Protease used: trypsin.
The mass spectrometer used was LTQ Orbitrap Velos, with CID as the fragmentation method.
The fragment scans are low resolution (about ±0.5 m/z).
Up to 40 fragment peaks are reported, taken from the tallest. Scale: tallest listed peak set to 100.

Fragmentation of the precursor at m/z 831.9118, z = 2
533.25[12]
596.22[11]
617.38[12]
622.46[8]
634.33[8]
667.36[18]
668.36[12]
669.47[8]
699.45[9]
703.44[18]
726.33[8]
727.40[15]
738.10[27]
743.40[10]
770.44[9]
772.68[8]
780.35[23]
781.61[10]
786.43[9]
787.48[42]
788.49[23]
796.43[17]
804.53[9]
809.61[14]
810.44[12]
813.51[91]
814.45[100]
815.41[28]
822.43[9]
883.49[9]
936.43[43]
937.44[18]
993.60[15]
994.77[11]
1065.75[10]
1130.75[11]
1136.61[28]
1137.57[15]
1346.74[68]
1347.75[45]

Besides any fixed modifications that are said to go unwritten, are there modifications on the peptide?
Yes, the peptide is modified: carbamidomethylation on C11 and carbamidomethylation on C14.

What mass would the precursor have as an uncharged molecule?
Subtract 1.00728 from the m/z and multiply the result by 2: 1661.809 Da.

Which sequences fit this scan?
TSKPISIGVSC(+57.02)PEC(+57.02)K (confidence 99%)

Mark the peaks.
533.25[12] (y4)
596.22[11] (?)
617.38[12] (?)
622.46[8] (?)
634.33[8] (?)
667.36[18] (?)
668.36[12] (?)
669.47[8] (?)
699.45[9] (a7)
703.44[18] (?)
726.33[8] (?)
727.40[15] (b7)
738.10[27] (y13(2+))
743.40[10] (?)
770.44[9] (?)
772.68[8] (?)
780.35[23] (y6)
781.61[10] (y14(2+))
786.43[9] (?)
787.48[42] (?)
788.49[23] (?)
796.43[17] (?)
804.53[9] (?)
809.61[14] (?)
810.44[12] (?)
813.51[91] (?)
814.45[100] (?)
815.41[28] (?)
822.43[9] (?)
883.49[9] (b9)
936.43[43] (y8)
937.44[18] (y8 M+1)
993.60[15] (?)
994.77[11] (?)
1065.75[10] (?)
1130.75[11] (b11)
1136.61[28] (y10)
1137.57[15] (y10 M+1)
1346.74[68] (y12)
1347.75[45] (y12 M+1)

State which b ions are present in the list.
b7, b9 and b11.

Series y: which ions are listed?
y4, y6, y8, y10, y12, y13 and y14.